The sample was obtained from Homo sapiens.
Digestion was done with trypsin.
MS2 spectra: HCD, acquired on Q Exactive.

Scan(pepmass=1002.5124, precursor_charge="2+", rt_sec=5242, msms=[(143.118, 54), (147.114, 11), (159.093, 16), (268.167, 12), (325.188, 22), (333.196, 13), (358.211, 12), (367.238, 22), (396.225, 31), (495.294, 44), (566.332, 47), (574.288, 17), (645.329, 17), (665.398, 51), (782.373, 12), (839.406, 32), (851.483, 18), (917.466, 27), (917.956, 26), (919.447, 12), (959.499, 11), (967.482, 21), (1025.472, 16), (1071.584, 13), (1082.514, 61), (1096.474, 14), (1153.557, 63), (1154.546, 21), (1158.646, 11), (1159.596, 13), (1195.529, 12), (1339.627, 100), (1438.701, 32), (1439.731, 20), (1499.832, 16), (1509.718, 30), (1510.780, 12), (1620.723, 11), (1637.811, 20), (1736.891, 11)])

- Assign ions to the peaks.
  147.114 y1+ | 358.211 y3+ | 574.288 y5+ | 645.329 y6+ | 782.373 y7+ | 839.406 y8+ | 1025.472 y9+ | 1082.514 y10+ | 1153.557 y11+ | 1339.627 y12+ | 1438.701 y13+ | 1509.718 y14+ | 1637.811 y15+ | 1736.891 y16+ | 917.466 y17++ | 268.167 b2+ | 367.238 b3+ | 495.294 b4+ | 566.332 b5+ | 665.398 b6+ | 851.483 b7+ | 143.118 a1+ | 325.188 int PVQ | 396.225 int PVQA | 159.093 immonium W

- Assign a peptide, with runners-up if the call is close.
  [Carbamidomethyl]-IPVQAVWAGWGHASENPK
Est. probability: 90%
Also possible: -

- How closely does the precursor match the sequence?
  That is an error of +4.4 ppm, since the calculated m/z is 1002.5079.

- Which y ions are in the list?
  y1, y3, y5, y6, y7, y8, y9, y10, y11, y12, y13, y14, y15, y16 and y17.